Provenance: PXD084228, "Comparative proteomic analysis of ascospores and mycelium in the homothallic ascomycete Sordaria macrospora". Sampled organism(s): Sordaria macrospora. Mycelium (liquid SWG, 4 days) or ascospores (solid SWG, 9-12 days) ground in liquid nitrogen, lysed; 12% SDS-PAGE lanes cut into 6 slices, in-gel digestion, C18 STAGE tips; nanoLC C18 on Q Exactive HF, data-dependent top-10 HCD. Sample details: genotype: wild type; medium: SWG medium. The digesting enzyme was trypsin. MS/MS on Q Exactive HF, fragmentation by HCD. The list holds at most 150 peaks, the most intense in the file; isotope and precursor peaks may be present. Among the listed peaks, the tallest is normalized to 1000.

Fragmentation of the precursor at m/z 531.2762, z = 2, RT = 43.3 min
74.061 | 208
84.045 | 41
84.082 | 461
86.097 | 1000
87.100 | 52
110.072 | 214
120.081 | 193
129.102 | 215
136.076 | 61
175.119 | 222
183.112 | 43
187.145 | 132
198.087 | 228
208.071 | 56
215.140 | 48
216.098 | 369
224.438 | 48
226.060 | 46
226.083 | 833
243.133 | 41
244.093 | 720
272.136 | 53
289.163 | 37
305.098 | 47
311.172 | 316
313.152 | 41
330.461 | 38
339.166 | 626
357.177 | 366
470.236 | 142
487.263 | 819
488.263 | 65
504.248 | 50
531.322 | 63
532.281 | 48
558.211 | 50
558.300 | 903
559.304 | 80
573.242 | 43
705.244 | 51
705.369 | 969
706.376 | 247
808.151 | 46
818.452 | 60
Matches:
* (+27.99)-GGTLFAPTNR | 0.90
Modified residues: formylation on the N-terminus
Mass error: +7.2 ppm
Bond coverage: 6 of 9
From protein: FAS1 domain-containing protein (SMACR_01367, A0A8S8ZUV7)
Residues: 389-398
Measured neutral mass: 1060.538 Da
Residues whose order the peaks leave open: G1-T3, P7-T8
Marked peaks: 74.061 [T immonium], 86.097 [L/I immonium], 87.100 [L/I immonium M+1], 120.081 [F immonium], 175.119 [y1], 187.145 [TL-CO internal], 215.140 [TL internal], 216.098 [a3], 226.083 [b3-H2O], 244.093 [b3], 272.136 [y2-NH3], 289.163 [y2], 313.152 [PTN internal], 339.166 [b4-H2O], 357.177 [b4], 470.236 [y4-NH3], 487.263 [y4], 488.263 [y4 M+1], 504.248 [b5], 558.300 [y5], 559.304 [y5 M+1], 705.369 [y6], 706.376 [y6 M+1], 818.452 [y7]